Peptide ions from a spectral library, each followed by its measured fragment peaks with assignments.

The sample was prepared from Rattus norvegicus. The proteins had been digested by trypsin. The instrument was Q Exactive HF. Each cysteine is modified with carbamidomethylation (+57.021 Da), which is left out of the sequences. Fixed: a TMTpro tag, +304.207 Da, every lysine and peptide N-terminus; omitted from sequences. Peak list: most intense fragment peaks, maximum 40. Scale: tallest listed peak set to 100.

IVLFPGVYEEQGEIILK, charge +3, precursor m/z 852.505
120.081 (11) immonium F
136.076 (15) immonium Y
155.082 (7) PG internal
226.155 (8)
230.170 (6)
254.151 (9) PGV internal
293.114 (8) YE internal
305.215 (8) whole tag
315.130 (6) EQG internal
323.225 (5)
348.257 (9)
388.288 (5)
418.299 (15) b1
420.242 (5)
451.320 (54) y1
517.368 (18) b2
533.326 (9)
546.257 (8) PGVYE internal
564.405 (48) y2
565.364 (15)
630.452 (44) b3
646.410 (12)
675.300 (5) PGVYEE internal
677.489 (38) y3
749.525 (9) a4
765.480 (10)
776.518 (6)
777.520 (100) b4
790.573 (18) y4
803.358 (6)
848.470 (6)
931.595 (29) b6
976.637 (13) y6
1002.668 (9) a7
1030.663 (46) b7
1049.544 (15)
1193.727 (12) b8
1322.770 (8) b9
1451.813 (7) b10
1636.892 (17) b12
Confidence: high

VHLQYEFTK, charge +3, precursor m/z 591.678
110.071 (27) immonium H
120.081 (7) immonium F
136.076 (8) immonium Y
230.170 (7)
233.180 (3)
242.150 (5) LQ internal
247.108 (3)
293.113 (3) YE internal
305.215 (8) whole tag
376.288 (7) a1
388.289 (4)
404.283 (40) b1
434.257 (4)
451.320 (30) y1
513.347 (14) a2
519.310 (3)
541.342 (100) b2
552.368 (29) y2
564.404 (5)
626.431 (9) a3
654.426 (38) b3
671.453 (13)
699.437 (29) y3
733.420 (4)
750.483 (4)
754.490 (12) a4
782.485 (50) b4
810.469 (5) y4-H2O
828.479 (17) y4
917.553 (7) a5
945.548 (10) b5
991.542 (15) y5
1020.640 (4)
1022.588 (22)
1025.606 (4)
1027.607 (28)
1046.596 (3) a6
1057.564 (3) b6-NH3
1074.590 (11) b6
1182.727 (37)
Confidence: high

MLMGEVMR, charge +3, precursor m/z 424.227
110.071 (3)
116.071 (3)
120.081 (6)
136.076 (7)
141.066 (5)
158.092 (7) y1-NH3
159.076 (7) GE-CO internal
169.134 (4)
174.070 (5)
175.119 (27) y1
187.071 (11) GE internal
199.108 (8)
203.121 (4)
227.103 (6)
230.170 (5)
286.140 (9) GEV internal
289.133 (15) y2-NH3
305.215 (24) whole tag
306.160 (11) y2
318.112 (4) MGE internal
348.257 (14)
388.201 (4) y3-NH3
405.228 (24) y3
408.260 (25) a1
408.732 (4)
436.255 (100) b1
451.320 (18)
491.294 (6)
521.349 (19) a2
523.360 (23)
534.271 (9) y4
549.339 (56) b2
591.292 (74) y5
638.330 (4)
652.404 (9)
653.405 (13)
722.333 (20) y6
749.456 (3)
750.458 (21)
847.512 (7)
Confidence: high